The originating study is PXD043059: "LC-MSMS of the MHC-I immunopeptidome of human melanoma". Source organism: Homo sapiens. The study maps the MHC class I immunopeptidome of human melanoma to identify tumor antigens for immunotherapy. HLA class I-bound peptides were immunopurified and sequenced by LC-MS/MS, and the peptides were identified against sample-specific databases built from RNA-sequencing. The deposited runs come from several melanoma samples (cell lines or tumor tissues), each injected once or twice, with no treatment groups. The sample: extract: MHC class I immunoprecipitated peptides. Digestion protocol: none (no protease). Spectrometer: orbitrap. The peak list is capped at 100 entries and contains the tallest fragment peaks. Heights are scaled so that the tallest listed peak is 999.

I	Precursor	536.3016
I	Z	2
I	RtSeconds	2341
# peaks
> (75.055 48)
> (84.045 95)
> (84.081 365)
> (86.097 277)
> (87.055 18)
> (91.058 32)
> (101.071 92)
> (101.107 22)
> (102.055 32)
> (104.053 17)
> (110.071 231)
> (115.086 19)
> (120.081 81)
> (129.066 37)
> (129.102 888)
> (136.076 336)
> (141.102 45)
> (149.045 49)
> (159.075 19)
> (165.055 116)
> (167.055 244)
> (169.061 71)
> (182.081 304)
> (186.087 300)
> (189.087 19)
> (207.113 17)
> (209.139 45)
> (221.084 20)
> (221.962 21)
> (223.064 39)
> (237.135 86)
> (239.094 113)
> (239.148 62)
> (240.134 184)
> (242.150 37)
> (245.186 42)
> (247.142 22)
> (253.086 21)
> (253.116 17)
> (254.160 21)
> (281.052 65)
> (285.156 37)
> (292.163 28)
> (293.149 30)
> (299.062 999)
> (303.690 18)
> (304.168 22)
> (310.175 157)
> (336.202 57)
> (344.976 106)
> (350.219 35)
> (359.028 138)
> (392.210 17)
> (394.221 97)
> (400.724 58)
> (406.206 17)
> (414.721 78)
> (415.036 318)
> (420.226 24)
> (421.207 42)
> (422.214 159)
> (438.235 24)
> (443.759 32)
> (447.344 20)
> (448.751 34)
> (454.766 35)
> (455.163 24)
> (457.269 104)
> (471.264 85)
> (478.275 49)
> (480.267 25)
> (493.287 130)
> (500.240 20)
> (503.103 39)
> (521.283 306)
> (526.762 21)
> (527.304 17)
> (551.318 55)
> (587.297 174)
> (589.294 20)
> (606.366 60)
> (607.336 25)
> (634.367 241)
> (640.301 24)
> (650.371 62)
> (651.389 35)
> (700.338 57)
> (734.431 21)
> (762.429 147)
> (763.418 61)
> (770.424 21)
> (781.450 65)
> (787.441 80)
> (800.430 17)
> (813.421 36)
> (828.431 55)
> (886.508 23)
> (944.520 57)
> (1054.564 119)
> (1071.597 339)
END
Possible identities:
- GQVHVIQKY: 0.99
Modifications: none
Molecular formula: C49H78N14O13
Theoretical neutral mass: 1070.5873 Da
Backbone bonds with an ion: 7 of 8
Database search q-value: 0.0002
Residues the ladder does not order: G1-Q2
Fragment ions: 182.081 [y1]; 310.175 [y2]; 438.235 [y3]; 551.318 [y4]; 787.441 [y6]; 886.508 [y7]; 443.759 [y7++]; 186.087 [b2]; 285.156 [b3]; 422.214 [b4]; 521.283 [b5]; 634.367 [b6]; 762.429 [b7]; 292.163 [y2-H2O]; 293.149 [y2-NH3]; 420.226 [y3-H2O]; 421.207 [y3-NH3]; 770.424 [y6-NH3]; 169.061 [b2-NH3]; 394.221 [a4]; 493.287 [a5]; 734.431 [a7]; 1071.597 [precursor]; 336.202 [internal-VHV]; 350.219 [internal-HVI]; 478.275 [internal-HVIQ]; 84.045 [immonium Q-NH3]; 84.081 [immonium K-NH3]; 86.097 [immonium L/I]; 101.071 [immonium Q]; 101.107 [immonium K]; 110.071 [immonium H]; 136.076 [immonium Y]